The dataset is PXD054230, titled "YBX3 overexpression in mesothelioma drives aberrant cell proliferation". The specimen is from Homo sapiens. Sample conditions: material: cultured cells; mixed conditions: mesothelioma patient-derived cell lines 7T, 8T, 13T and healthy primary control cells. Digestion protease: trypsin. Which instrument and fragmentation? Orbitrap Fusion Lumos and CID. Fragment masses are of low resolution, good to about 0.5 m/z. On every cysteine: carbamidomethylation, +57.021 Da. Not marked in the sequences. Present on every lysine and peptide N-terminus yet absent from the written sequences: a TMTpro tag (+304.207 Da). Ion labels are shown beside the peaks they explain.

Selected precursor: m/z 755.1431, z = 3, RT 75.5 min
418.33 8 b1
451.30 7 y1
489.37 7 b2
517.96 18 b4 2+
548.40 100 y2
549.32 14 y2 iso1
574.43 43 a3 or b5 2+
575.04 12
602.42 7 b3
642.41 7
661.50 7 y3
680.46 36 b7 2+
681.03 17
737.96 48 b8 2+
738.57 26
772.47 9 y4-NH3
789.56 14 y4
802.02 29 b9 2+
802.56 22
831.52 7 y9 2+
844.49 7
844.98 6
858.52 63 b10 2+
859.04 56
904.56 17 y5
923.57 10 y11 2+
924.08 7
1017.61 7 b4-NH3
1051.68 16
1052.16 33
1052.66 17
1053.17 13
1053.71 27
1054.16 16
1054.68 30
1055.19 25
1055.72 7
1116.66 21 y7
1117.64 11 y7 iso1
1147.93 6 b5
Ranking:
1) LAIKLPDDQIPK - confident, 99%
Mods: only the fixed ones | Chemical formula: C86[13C]21H182N18[15N]6O27 | Calculated mass: 2262.4133 Da | Explained intensity: 59% | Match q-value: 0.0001 | Protein match: ATP-dependent 6-phosphofructokinase, platelet type (PFKP, Q01813) | Residues: 397-408 | Observed mass: 2262.407 Da | Residues whose order the peaks leave open: P6-D7